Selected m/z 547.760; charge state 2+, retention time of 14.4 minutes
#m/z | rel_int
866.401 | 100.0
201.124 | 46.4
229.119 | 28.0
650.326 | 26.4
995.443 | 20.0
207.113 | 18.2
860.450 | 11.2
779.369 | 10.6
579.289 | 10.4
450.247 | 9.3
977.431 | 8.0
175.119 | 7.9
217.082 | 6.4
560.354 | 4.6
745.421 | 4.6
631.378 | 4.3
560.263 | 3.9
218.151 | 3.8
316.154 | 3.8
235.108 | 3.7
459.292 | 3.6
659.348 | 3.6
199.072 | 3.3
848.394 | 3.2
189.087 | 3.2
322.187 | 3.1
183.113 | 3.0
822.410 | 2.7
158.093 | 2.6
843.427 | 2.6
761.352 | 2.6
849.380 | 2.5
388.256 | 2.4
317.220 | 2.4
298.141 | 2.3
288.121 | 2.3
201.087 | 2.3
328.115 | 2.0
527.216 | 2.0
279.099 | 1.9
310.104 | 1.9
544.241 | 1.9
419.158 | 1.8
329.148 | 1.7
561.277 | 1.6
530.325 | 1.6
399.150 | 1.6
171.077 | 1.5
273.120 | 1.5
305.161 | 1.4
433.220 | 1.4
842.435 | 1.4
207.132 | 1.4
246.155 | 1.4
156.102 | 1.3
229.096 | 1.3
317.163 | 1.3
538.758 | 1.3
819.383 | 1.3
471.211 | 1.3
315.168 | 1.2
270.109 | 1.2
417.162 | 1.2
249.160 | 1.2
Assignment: VESEAEQFR
Posterior probability: 0.99
Elemental formula: C46H71N13O18
Explained intensity: 75%
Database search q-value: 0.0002
Neutral mass: 1093.505 Da
Stretches of unproven order: none
Identified fragments: y7 (866.401); a2 (201.124); b2 (229.119); y5 (650.326); y8 (995.443); y6 (779.369); y4 (579.289); y3 (450.247); y8-H2O (977.431); y1 (175.119); int(ES) (217.082); b3 (316.154); int(ES-H2O) (199.072); y7-H2O (848.394); int(ES-CO) (189.087); y2 (322.187); y1-NH3 (158.093); y6-H2O (761.352); y7-NH3 (849.380); b3-H2O (298.141); int(SEA) (288.121); int(EA) (201.087); int(AEQ) (329.148); y4-H2O (561.277); y2-NH3 (305.161); y3-NH3 (433.220); precursor-H2O 2+ (538.758); int(SEA-H2O) (270.109); int(ESEA) (417.162)

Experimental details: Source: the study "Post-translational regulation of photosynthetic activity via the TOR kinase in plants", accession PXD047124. The sample is from Nicotiana benthamiana. Experimental condition: material: leaf; treatment: biotin labelling; time: 2 h; extract: streptavidin enrichment of biotinylated proteins. Enzymatic digestion was performed using trypsin. Mass spectrometer: Q Exactive. Fragmentation method: HCD.